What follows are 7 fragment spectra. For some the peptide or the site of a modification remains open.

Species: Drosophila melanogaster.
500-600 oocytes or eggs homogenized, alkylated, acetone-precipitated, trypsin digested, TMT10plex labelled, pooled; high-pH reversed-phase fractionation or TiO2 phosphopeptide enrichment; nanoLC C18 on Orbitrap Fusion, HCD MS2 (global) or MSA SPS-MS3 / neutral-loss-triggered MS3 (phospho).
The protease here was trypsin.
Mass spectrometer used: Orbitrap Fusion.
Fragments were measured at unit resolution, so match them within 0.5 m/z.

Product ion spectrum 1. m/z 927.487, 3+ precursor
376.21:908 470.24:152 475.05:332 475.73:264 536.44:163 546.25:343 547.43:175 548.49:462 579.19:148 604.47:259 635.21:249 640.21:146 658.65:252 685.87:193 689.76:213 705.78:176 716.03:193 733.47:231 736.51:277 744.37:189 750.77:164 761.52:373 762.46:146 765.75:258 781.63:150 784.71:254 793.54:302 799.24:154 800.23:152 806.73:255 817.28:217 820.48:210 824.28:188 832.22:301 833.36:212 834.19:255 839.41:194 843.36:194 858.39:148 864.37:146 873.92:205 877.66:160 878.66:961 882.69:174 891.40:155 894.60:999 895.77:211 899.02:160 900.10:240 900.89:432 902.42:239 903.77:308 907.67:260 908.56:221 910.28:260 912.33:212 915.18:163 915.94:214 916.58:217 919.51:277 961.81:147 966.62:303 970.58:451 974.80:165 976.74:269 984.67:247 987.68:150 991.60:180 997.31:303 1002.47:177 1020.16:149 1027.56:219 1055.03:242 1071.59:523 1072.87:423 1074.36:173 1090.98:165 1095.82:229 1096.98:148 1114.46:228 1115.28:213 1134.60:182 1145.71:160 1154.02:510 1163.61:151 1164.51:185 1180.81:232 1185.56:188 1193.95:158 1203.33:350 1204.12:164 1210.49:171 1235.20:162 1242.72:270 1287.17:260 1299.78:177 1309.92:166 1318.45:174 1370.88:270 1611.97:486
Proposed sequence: [+229.1629]-TQQAGGVVGSGAGATGT[+79.9663]PAAASQAVK[+229.1629]
Reliability: 90%
Lower-ranked matches: [+229.1629]-TQQAGGVVGSGAGAT[+79.9663]GTPAAASQAVK[+229.1629] (5%)
The peaks do not settle the modification site.
Peak labels (top candidate): 376.21: y1, 546.25: y3, 761.52: y5, 1071.59: y9, 834.19: y16++, 877.66: y17++, 970.58: b8, 1027.56: b9, 1114.46: b10, 1242.72: b12, 1299.78: b13, 1370.88: b14, 685.87: b14++, 736.51: b15++, 1203.33: b25++, 984.67: y21-H3PO4++, 806.73: b17-H3PO4++, 961.81: b21-H3PO4++, 903.77: y7 or b18++, 974.80: y8 or b20++, 1154.02: b24++ or b25-H3PO4++, 894.60: p-H3PO4+++, 762.46: y5 13C

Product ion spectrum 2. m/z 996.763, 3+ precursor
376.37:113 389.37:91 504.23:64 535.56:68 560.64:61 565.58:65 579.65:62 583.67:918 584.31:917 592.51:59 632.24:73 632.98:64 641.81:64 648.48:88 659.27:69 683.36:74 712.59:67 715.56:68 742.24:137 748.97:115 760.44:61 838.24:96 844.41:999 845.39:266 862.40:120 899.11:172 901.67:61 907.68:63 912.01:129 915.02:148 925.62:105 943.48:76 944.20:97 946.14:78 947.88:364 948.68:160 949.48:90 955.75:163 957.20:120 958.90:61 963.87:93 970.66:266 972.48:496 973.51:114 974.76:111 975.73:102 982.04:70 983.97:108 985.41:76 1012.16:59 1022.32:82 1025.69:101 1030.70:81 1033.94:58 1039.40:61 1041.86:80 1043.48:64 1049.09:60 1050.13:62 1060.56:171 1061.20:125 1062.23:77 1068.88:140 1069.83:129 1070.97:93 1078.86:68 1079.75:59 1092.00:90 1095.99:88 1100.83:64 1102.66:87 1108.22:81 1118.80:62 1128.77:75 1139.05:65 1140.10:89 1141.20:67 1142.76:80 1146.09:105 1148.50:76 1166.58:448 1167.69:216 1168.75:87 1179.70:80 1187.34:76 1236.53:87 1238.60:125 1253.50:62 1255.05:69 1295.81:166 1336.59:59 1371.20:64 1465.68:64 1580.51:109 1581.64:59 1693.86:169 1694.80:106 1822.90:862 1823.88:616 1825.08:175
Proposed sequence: [+229.1629]-TAT[+79.9663]VGADS[+79.9663]DEEDIEPPQPDAGDLTR
Reliability: 60%
Lower-ranked matches: [+229.1629]-T[+79.9663]ATVGADS[+79.9663]DEEDIEPPQPDAGDLTR (20%); [+229.1629]-T[+79.9663]AT[+79.9663]VGADSDEEDIEPPQPDAGDLTR (20%)
The peaks do not settle the modification site.
Peak labels (top candidate): 389.37: y3, 844.41: y8, 972.48: y9, 535.56: y10++, 1166.58: y11, 1295.81: y12, 648.48: y12++, 583.67: b3, 925.62: b7, 1336.59: b10, 1465.68: b11, 1693.86: b13, 1822.90: b14, 565.58: b3-H2O, 712.59: b6-H3PO4, 907.68: b7-H2O, 1238.60: b10-H3PO4, 742.24: b12-H3PO4++, 845.39: y8 13C, 973.51: y9 13C, 1167.69: y11 13C, 1694.80: b13 13C, 1823.88: b14 13C

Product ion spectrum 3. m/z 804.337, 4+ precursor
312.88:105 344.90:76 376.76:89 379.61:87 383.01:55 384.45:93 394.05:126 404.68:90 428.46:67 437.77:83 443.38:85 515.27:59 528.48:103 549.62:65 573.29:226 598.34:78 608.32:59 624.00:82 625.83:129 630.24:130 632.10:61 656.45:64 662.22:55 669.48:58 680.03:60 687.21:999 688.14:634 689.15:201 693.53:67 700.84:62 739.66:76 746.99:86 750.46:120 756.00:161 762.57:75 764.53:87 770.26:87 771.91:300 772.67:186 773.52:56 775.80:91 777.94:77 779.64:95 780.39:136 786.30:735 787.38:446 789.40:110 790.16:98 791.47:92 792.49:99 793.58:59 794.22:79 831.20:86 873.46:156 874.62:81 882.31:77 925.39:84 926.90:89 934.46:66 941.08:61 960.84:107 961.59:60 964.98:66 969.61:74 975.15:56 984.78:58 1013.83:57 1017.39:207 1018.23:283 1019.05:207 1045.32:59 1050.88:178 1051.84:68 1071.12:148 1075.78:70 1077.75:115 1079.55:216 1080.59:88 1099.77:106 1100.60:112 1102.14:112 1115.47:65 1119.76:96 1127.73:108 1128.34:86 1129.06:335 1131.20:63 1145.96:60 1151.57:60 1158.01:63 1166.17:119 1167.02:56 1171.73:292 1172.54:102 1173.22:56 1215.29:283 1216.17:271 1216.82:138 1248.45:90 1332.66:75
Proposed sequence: [+229.1629]-GGNDGGVSSGYSSNYRDNYEDS[+79.9663]PSHQR
Reliability: 80%
Lower-ranked matches: [+229.1629]-GGNDGGVSSGYSSNYRDNYEDSPS[+79.9663]HQR (15%)
The peaks do not settle the modification site.
Peak labels (top candidate): 792.49: y12++, 1127.73: y18++, 1171.73: y19++, 573.29: b4, 630.24: b5, 687.21: b6, 786.30: b7, 873.46: b8, 1017.39: b10, 1166.17: y20-H3PO4++, 1145.96: b20-H2O++, 1018.23: y16++ or y8-NH3, 787.38: b7 13C, 874.62: b8 13C

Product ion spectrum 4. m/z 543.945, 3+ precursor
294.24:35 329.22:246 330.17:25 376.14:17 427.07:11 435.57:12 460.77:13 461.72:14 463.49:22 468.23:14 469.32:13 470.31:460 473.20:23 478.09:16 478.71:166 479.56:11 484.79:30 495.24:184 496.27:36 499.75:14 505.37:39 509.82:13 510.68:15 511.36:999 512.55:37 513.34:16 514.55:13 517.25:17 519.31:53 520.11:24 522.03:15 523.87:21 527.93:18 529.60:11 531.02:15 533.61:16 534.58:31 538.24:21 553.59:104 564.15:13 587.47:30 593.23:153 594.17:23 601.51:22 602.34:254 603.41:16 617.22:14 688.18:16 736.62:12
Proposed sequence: [+229.1629]-K[+229.1629]PSVS[+79.9663]PS[+79.9663]PGR
Reliability: 90%
Lower-ranked matches: [+229.1629]-K[+229.1629]PS[+79.9663]VSPS[+79.9663]PGR (10%)
The peaks do not settle the modification site.
Peak labels (top candidate): 329.22: y3, 593.23: y5, 587.47: b1, 294.24: b1++, 495.24: y5-H3PO4, 473.20: y9-H3PO4++, 470.31: b5-H3PO4++, 602.34: b7-H3PO4++, 511.36: p-H3PO4+++, 594.17: y5 13C

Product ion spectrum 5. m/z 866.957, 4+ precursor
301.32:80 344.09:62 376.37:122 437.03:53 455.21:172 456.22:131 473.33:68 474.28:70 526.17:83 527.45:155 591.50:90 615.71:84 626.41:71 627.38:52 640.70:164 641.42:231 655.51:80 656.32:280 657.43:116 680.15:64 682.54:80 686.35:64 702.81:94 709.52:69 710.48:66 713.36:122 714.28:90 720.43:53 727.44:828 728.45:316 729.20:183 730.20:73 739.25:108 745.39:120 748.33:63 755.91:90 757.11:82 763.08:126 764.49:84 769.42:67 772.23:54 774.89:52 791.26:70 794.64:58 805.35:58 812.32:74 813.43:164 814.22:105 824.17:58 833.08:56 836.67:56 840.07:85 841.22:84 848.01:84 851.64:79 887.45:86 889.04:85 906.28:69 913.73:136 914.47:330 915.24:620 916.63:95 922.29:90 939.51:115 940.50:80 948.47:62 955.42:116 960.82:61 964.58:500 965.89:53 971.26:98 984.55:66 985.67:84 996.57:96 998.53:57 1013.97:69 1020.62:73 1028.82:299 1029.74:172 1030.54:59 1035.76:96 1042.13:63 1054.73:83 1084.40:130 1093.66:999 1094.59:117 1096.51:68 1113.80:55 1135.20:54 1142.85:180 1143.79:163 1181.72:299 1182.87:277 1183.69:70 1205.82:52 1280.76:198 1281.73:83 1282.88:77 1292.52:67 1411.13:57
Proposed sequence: [+229.1629]-ILAEAPDGGQVEEVSDTVDTWHFIHLK[+229.1629]
Reliability: 99%
Peak labels: 376.37: y1, 626.41: y3, 763.08: y10++, 813.43: y11++, 914.47: y13++, 1028.82: y15++, 1142.85: y17++, 913.73: y22+++, 527.45: b3, 656.32: b4, 727.44: b5, 939.51: b7, 996.57: b8, 1181.72: b10, 1280.76: b11, 971.26: b17++, 709.52: b5-H2O, 657.43: b4 13C, 728.45: b5 13C, 940.50: b7 13C, 1182.87: b10 13C, 1281.73: b11 13C

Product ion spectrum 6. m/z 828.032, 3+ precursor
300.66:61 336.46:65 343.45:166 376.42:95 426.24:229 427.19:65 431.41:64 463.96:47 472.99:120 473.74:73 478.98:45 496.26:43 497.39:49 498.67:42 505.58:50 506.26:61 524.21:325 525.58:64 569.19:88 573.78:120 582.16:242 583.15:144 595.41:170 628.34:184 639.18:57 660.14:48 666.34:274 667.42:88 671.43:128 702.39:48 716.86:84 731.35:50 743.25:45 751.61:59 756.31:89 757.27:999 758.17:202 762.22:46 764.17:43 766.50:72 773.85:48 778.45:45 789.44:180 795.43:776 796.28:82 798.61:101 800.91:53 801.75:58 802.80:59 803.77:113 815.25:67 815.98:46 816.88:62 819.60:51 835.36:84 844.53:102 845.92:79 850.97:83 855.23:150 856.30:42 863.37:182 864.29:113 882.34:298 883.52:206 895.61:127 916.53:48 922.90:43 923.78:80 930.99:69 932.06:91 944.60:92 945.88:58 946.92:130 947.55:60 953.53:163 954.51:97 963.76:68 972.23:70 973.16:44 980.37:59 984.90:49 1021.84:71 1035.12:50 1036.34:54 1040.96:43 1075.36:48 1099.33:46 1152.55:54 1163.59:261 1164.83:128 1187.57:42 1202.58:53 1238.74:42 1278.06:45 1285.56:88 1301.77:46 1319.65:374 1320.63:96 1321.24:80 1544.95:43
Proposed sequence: [+229.1629]-ADPDEPS[+79.9663]PSNPLASEAAT[+79.9663]PAR
Reliability: 95%
Peak labels: 343.45: y3, 524.21: y4, 595.41: y5, 666.34: y6, 882.34: y8, 953.53: y9, 1163.59: y11, 582.16: y11++, 731.35: y14++, 863.37: y16++, 628.34: b4, 757.27: b5, 1319.65: b10, 800.91: b13++, 844.53: b14++, 944.60: b16++, 426.24: y4-H3PO4, 506.26: y4-H2O, 497.39: y5-H3PO4, 1187.57: b9-H2O, 756.31: b12-H2O++, 835.36: b14-H2O++, 895.61: b16-H3PO4++, 930.99: b17-H3PO4++, 427.19: y4-H3PO4 13C, 667.42: y6 13C, 758.17: b5 13C, 883.52: y8 13C, 954.51: y9 13C, 1320.63: b10 13C

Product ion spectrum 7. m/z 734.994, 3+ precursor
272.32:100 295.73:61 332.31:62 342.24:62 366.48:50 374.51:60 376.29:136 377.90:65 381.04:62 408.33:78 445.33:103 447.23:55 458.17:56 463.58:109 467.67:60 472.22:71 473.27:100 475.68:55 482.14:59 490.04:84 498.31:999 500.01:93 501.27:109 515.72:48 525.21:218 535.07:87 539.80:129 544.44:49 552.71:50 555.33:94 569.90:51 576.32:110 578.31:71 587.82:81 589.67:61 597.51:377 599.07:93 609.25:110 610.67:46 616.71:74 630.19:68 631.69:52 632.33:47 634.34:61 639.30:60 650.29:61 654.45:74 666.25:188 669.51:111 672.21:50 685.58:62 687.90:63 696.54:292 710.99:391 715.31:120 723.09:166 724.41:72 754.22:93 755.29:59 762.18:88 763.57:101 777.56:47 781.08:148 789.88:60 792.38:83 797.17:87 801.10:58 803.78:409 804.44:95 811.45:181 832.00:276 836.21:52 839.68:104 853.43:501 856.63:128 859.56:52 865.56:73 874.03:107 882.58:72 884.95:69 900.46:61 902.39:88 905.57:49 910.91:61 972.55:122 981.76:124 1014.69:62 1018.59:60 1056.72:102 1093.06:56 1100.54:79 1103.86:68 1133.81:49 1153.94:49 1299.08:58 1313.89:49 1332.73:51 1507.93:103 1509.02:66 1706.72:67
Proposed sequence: [+229.1629]-S[+79.9663]QTTEDEYEDVVPEPR
Reliability: 40%
Lower-ranked matches: [+229.1629]-SQT[+79.9663]TEDEYEDVVPEPR (40%); [+229.1629]-SQTT[+79.9663]EDEYEDVVPEPR (15%)
The peaks do not settle the modification site.
Peak labels (top candidate): 272.32: y2, 498.31: y4, 597.51: y5, 696.54: y6, 811.45: y7, 525.21: b2, 856.63: b5, 1100.54: b7, 632.33: b8++, 754.22: b10++, 803.78: b11++, 853.43: b12++, 609.25: b3-NH3